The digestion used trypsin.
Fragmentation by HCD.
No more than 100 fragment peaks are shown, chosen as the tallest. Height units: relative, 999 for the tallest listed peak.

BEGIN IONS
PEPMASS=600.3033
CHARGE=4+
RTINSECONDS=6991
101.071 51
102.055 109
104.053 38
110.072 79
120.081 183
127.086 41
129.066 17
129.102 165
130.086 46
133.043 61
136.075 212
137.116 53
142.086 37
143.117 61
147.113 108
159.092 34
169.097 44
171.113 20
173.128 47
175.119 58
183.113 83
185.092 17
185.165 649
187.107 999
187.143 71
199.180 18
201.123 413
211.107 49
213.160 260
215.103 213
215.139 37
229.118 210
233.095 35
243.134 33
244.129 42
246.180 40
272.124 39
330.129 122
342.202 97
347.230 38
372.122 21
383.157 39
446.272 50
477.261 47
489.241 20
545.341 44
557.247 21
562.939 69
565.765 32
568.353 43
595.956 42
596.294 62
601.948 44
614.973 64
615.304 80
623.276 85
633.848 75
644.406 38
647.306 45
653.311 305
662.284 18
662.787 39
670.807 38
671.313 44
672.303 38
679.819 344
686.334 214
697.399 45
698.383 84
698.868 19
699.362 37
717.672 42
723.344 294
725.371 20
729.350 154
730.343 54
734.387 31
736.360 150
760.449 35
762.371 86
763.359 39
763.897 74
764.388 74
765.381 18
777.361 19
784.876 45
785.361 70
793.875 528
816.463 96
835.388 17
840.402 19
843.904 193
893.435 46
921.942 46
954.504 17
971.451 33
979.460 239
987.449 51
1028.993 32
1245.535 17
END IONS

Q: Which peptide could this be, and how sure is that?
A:
1. IVEVN[Deamidated]GVC[Carbamidomethyl]MEGKQHGDVVSAIR - 99%

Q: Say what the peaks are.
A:
185.17: a2
653.31: y18+++
723.34: b13++
213.16: b2
979.46: y18++
686.33: y19+++
843.90: y15++
729.35: y20+++
102.06: imm(E)
342.20: b3
816.46: y8
762.37: y21+++
615.30: y17+++ M+1
110.07: imm(H)
633.85: y12++
763.90: y14++
562.94: y15+++
614.97: y17+++
596.29: b6-NH3
133.04: imm(C(cam))
175.12: y1
101.07: imm(Q)
446.27: y4
477.26: y9++
893.44: y16++
921.94: y17++
545.34: y5
595.96: y16+++
272.12: int VN[Deamidated]G
644.41: y6
104.05: imm(M)
1028.99: y19++
835.39: y15-NH3++

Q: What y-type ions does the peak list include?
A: y1, y4, y5, y6, y8, y9, y12, y14, y15, y16, y17, y18, y19, y20 and y21.